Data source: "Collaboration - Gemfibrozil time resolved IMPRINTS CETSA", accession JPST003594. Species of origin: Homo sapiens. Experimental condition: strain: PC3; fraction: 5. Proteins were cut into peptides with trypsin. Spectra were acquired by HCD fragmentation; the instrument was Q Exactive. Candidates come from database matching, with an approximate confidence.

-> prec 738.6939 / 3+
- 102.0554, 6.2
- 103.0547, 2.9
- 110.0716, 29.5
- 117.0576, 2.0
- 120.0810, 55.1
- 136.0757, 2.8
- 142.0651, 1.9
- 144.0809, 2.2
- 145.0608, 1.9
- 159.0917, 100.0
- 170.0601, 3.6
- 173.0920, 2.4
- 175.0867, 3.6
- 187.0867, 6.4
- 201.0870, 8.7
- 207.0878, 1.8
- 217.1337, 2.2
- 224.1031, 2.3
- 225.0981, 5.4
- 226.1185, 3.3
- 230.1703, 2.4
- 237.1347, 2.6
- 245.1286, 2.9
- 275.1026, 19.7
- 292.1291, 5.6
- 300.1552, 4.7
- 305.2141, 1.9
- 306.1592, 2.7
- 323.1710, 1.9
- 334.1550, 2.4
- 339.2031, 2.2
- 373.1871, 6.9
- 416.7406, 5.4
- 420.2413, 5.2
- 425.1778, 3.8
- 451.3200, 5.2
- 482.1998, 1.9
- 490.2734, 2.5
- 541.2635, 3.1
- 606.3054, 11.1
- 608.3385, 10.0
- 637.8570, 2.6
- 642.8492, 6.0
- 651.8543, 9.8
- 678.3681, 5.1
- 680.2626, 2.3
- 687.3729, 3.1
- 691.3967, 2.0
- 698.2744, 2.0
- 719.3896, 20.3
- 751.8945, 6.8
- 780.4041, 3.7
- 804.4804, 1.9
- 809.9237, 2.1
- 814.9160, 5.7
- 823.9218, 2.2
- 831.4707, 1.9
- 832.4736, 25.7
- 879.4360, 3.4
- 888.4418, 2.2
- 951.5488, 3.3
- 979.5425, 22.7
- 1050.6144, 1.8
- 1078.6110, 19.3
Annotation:
ion	m/z
imm E	102.06
imm H	110.07
imm F	120.08
internal-GS	145.06
imm W	159.09
internal-AE-CO	173.09
internal-AE	201.09
internal-HS-H2O	207.09
internal-HS	225.10
internal-VH	237.13
y2	292.13
internal-GEL	300.16
cleaved tag	305.21
internal-FW-CO	306.16
internal-FW	334.16
b1	420.24
internal-HSAE	425.18
b3	606.31
b8++	608.34
b9-H2O++	642.85
b9++	651.85
b10-H2O++	678.37
b10++	687.37
a4	691.40
b4	719.39
b11++	751.89
b12++	780.40
a5	804.48
b13-H2O++	814.92
b13++	823.92
b5	832.47
b14-H2O++	879.44
b14++	888.44
a6	951.55
b6	979.54
a7	1050.61
b7	1078.61
Candidate peptides:
1) (tmtpro)-DGELLFVHSAEGSEFWS [firm]
Mods: a TMTpro tag on the N-terminus | Molecular formula: C95[13C]7H145N21[15N]2O32 | Calculated mass: 2213.0602 Da | Mass error: -0.1 ppm | Bonds covered: 14 of 16 | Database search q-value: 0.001 | Protein's organism: Homo sapiens | Specificity: one end was not made by the enzyme | Residues whose order the peaks leave open: G2-E3, W16-S17